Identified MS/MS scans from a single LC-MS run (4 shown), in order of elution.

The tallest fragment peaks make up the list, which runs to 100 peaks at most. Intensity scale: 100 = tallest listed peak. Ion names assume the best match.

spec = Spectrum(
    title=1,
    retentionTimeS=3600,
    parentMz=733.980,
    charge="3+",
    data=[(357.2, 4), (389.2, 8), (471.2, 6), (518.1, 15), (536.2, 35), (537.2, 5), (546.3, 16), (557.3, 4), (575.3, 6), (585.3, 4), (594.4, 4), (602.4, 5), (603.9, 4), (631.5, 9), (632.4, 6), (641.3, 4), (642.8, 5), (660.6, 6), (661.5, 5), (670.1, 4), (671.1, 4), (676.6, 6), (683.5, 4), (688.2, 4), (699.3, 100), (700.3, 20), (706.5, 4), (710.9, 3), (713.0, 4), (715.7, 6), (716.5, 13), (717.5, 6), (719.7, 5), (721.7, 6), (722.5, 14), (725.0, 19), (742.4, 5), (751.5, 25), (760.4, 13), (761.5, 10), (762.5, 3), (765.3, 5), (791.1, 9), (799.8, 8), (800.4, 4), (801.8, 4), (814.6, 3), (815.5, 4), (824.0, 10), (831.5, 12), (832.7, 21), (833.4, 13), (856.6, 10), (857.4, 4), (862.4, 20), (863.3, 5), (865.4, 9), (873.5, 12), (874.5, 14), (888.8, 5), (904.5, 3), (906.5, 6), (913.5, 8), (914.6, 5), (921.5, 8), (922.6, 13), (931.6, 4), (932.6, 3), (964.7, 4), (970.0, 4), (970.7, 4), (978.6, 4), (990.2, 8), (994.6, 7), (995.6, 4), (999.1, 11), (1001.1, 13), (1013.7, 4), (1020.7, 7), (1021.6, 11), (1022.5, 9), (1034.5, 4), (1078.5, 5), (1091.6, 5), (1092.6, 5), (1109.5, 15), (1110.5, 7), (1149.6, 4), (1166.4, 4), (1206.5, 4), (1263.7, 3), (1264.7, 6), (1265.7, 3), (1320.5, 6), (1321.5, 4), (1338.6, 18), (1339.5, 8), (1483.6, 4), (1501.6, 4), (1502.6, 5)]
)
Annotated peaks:
357.2	b4
389.2	y4
471.2	b5
536.2	y5
537.2	y5 isotope
546.3	y10²⁺ or b10-H2O²⁺
585.3	b6-NH3
602.4	b6
603.9	y11²⁺
641.3	b12²⁺
699.3	y6
700.3	y6 isotope
716.5	b7
717.5	b7 isotope
751.5	b14²⁺
824.0	b15-H2O²⁺
831.5	b8
832.7	b15²⁺
856.6	y15-H2O²⁺
862.4	y7
863.3	y7 isotope
865.4	y15²⁺
922.6	y16²⁺
994.6	b9
995.6	b9 isotope
999.1	b18²⁺
1034.5	y9
1109.5	b10
1110.5	b10 isotope
1166.4	b11
1206.5	y11
1320.5	b13-H2O
1338.6	b13
1339.5	b13 isotope
1483.6	b14-H2O
1501.6	b14
1502.6	b14 isotope
Shortlist:
1. SGVLNMNDYDGN[Deamidated]GYYFNAGK (0.98)
Calculated mass: 2198.9215 Da | Bonds covered: 14 of 19 | Measured neutral mass: 2198.918 Da

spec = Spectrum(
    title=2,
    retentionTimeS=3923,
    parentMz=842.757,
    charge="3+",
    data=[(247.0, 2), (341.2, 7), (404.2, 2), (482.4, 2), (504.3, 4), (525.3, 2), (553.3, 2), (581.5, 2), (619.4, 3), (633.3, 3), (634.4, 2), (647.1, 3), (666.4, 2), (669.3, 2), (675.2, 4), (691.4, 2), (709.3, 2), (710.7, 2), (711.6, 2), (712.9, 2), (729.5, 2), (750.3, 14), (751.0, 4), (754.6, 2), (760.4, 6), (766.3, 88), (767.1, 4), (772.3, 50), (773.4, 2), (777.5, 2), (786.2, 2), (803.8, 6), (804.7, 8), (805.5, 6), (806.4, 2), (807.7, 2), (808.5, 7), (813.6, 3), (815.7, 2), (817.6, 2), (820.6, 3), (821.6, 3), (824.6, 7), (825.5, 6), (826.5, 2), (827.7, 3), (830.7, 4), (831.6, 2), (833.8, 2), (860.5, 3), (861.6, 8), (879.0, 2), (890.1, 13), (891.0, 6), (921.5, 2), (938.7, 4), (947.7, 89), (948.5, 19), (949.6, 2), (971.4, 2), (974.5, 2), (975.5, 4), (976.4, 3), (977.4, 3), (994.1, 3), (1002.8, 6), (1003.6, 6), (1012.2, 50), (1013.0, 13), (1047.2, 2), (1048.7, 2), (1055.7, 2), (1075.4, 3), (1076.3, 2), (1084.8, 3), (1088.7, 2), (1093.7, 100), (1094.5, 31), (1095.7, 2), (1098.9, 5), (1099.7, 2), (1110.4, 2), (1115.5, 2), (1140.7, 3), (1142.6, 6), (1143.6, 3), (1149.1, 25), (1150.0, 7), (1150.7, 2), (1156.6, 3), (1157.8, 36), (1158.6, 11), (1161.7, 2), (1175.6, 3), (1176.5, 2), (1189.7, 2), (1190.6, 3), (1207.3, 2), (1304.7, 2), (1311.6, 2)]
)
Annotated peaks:
341.2	b3
581.5	y10²⁺
619.4	y5
633.3	b5
634.4	b5 isotope
647.1	y11²⁺
766.3	y19-H2O³⁺
772.3	y19³⁺
861.6	y14²⁺
890.1	y15²⁺
947.7	y16²⁺
1012.2	y17²⁺
1093.7	y18²⁺
1157.8	y19²⁺
1190.6	b20²⁺
Shortlist:
1. LVQYEN[Deamidated]GDWQMLVDSKPYVIK (0.99)
Calculated mass: 2525.2512 Da | Bonds covered: 10 of 20 | Measured neutral mass: 2525.249 Da

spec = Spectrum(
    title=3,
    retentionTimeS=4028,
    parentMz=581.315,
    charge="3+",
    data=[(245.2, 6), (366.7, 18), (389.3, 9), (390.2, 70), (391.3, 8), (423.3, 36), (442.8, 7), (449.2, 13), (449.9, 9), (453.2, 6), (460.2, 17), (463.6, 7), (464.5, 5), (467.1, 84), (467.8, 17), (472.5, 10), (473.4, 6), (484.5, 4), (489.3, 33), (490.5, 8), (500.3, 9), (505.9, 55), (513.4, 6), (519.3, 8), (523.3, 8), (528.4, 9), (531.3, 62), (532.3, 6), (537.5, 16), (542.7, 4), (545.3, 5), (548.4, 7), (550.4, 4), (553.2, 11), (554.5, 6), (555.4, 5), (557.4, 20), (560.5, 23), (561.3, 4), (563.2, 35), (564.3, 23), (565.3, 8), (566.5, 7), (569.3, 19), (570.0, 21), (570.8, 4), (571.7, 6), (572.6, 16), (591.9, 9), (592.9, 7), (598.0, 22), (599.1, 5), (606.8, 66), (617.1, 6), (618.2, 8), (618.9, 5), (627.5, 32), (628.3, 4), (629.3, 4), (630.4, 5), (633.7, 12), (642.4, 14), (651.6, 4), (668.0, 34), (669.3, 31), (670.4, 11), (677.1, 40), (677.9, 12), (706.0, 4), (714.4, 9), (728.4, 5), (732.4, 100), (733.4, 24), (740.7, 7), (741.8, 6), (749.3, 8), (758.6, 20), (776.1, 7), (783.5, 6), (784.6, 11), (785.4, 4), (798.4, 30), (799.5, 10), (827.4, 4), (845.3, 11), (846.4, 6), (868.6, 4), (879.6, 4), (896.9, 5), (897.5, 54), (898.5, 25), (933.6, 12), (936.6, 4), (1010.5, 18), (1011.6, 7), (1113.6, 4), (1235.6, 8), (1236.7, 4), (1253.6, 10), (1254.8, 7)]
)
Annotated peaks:
366.7	y8²⁺
390.2	y4
391.3	y4 isotope
423.3	y9²⁺
449.2	b8²⁺
489.3	y5
490.5	y5 isotope
505.9	b9²⁺
528.4	y11-H2O²⁺
537.5	y11²⁺
563.2	b10²⁺
572.6	y12²⁺
591.9	b11²⁺
627.5	b12²⁺
668.0	b13-H2O²⁺
669.3	b6
670.4	b6 isotope
677.1	b13²⁺
732.4	y8
733.4	y8 isotope
758.6	y15²⁺
784.6	b16²⁺
798.4	b7
799.5	b7 isotope
827.4	y9-H2O
845.3	y9
846.4	y9 isotope
897.5	b8
898.5	b8 isotope
1010.5	b9
1011.6	b9 isotope
1235.6	b12-H2O
1236.7	b12-H2O isotope
1253.6	b12
1254.8	b12 isotope
Shortlist:
1. IIEELAEVLN[Deamidated]GAVGASR (0.98)
Calculated mass: 1740.9258 Da | Bonds covered: 11 of 16 | Measured neutral mass: 1740.923 Da

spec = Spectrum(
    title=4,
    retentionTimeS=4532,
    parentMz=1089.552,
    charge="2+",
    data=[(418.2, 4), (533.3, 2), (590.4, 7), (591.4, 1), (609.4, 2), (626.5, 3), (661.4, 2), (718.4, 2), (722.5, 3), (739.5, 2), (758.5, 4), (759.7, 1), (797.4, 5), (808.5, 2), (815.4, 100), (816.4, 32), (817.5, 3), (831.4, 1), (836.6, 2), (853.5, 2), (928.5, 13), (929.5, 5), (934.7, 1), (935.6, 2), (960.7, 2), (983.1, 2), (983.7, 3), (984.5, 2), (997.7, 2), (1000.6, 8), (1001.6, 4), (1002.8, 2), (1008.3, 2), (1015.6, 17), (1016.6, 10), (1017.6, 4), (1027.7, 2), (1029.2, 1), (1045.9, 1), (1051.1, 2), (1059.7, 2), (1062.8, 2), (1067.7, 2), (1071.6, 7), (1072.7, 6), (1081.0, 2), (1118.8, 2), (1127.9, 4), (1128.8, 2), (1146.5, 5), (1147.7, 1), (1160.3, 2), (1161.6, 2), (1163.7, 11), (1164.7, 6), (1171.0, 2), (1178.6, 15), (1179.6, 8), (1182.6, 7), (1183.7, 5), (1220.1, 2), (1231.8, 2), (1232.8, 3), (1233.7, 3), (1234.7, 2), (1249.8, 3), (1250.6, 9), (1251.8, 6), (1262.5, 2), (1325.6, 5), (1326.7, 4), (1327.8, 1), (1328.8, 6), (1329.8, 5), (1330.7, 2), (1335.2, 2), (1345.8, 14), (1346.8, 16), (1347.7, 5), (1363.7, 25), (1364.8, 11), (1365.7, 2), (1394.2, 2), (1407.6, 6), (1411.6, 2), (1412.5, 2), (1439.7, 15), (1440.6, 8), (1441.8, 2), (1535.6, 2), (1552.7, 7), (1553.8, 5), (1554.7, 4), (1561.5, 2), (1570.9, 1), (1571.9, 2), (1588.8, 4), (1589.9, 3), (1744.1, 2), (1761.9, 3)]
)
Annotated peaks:
418.2	y3
533.3	y4
590.4	y5
591.4	y5 isotope
626.5	b6
661.4	y6
718.4	y7
722.5	b7-NH3
739.5	b7
797.4	y8-H2O
815.4	y8
816.4	y8 isotope
928.5	y9
929.5	y9 isotope
1000.6	b9
1001.6	b9 isotope
1015.6	y10
1016.6	y10 isotope
1163.7	b10
1164.7	b10 isotope
1178.6	y11
1179.6	y11 isotope
1232.8	b11-H2O
1233.7	b11-NH3
1234.7	b11-NH3 isotope
1250.6	b11
1251.8	b11 isotope
1325.6	y12
1326.7	y12 isotope
1345.8	b12-H2O
1346.8	b12-NH3
1347.7	b12-NH3 isotope
1363.7	b12
1364.8	b12 isotope
1439.7	y13
1440.6	y13 isotope
1552.7	y14
1553.8	y14 isotope
1588.8	b15
1589.9	b15 isotope
Shortlist:
1. ALLDNVINFYSLPGAGN[Deamidated]GWR (0.98)
Calculated mass: 2177.0906 Da | Bonds covered: 12 of 19 | Measured neutral mass: 2177.089 Da

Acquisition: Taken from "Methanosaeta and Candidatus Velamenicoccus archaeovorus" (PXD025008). Recorded for this sample: run type: fraction series; organism: Methanosaeta and Candidatus Velamenicoccus archaeovorus (enrichment culture); material: cells; medium: methanogenic medium with limonene as carbon source; extract: 10 000 S pellet (10kS cells); fraction: gel slice 02. The proteins had been digested by trypsin. Mass spectrometer: LTQ Orbitrap Velos. Fragmentation method: CID. The fragment scans are low resolution (about ±0.5 m/z).